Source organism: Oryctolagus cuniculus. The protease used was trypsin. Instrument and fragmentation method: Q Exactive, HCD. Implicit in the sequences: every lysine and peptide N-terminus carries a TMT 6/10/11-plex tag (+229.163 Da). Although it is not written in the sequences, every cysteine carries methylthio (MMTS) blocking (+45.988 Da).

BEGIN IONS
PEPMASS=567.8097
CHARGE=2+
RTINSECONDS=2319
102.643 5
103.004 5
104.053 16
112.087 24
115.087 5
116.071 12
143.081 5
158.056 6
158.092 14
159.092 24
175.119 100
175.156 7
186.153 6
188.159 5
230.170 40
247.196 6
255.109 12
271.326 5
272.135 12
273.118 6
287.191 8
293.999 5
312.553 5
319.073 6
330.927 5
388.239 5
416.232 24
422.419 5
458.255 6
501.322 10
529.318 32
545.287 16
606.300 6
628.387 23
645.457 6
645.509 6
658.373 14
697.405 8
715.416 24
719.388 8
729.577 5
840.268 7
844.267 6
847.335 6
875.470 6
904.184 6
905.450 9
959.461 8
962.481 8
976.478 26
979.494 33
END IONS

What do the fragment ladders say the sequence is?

The precursor has m/z 567.8097 and charge 2+, which gives a neutral mass of 1133.605 Da.

We read the y series from the C-terminus, starting from water plus a proton (19.018):
y1 175.119: +156.101 = R
y? 606.300: +431.181 = a stretch that the mass alone does not identify
y? 719.388: +113.088 = L/I
From the final y ion to the whole peptide (MH+): 415.22 = tentatively W, or A + D, or E + G, after taking off the terminal +229.16, order unknown

Start at 1.007 (a proton) and follow the b series from the N-terminus:
b1 287.191: +286.184 = G with the terminal +229.16
b2 416.232: +129.041 = E
b3 529.318: +113.086 = L/I
b4 628.387: +99.069 = V
b5 715.416: +87.029 = S
Spacing between the final b ion and MH+ minus water: 401.19 = a stretch that the mass alone does not identify

b 715.416 plus y 175.119 differs from the neutral mass plus two protons by 245.08 = tentatively M + N, order unknown

Combined: GELVS[245.08]R. These steps give only the mass of each gap. L stands for leucine or isoleucine, which have the same mass.

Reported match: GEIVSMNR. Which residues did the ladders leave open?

245.08: MN, 245.083 by calculation
Peptide mass: 1133.607 Da (calculated).

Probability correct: 98%
Interpreted peaks:
- 175.119: y1 +R
- 606.300: y5
- 719.388: y6 +I
- 287.191: b1 +G
- 416.232: b2 +E
- 529.318: b3 +I
- 628.387: b4 +V
- 715.416: b5 +S
- 158.092: y1-NH3
- 272.135: y2-NH3
- 697.405: b5-H2O
- 388.239: a2
- 501.322: a3
- 104.053: imm(M)
- 112.087: imm(R-NH3)
- 230.170: tag ion